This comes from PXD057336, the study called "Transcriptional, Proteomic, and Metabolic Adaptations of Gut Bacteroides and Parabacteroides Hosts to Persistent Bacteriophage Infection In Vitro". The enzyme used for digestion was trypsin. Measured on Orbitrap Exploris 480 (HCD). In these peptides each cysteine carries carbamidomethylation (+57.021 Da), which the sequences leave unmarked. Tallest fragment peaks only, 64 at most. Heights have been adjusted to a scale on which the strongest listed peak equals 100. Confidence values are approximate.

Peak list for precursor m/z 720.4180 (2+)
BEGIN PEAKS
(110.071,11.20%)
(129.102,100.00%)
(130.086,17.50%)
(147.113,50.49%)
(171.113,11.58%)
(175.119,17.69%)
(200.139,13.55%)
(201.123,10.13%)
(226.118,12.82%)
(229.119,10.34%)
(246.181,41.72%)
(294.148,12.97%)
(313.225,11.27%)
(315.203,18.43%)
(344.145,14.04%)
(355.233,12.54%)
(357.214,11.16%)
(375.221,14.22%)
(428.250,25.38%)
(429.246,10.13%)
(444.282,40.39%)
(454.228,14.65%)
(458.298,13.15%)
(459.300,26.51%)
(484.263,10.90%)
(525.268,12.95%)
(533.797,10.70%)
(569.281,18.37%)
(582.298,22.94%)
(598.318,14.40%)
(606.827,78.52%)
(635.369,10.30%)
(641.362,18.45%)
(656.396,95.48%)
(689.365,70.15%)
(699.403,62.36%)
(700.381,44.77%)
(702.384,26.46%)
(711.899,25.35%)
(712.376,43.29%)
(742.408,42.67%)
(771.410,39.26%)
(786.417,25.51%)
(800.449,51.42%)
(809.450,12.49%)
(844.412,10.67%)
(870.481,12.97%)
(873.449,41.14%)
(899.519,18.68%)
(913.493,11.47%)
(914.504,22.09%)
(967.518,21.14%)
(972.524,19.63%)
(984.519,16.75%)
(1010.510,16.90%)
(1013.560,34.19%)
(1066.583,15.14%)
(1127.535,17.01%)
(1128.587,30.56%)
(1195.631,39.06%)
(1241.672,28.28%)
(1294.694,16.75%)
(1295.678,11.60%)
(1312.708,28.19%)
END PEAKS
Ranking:
1. VALAIVDKNQNVR | 90%
Matched intensity: 8%; Cleavages seen: 5 of 12; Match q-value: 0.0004; Order taken from the database: V1-A2, L3-A4, D7-V12
Peak labels: y7 873.449, prec-NH3^2+ 711.899, y8 972.524, y1 175.119, b4 355.233, b2 171.113, y11^2+ 635.369
Likely co-fragmented peptide: KALDNVTPQVEVK [z=2] - y1 147.113, b2 200.139, y2 246.181, b3 313.225, y3 375.221, b4 428.250, b6 641.362, y6 699.403, b7 742.408, y7 800.449, y8 899.519, b9 967.518, y9 1013.560, b10 1066.583, y10 1128.587, b11 1195.631, y11 1241.672, b12 1294.694, y12 1312.708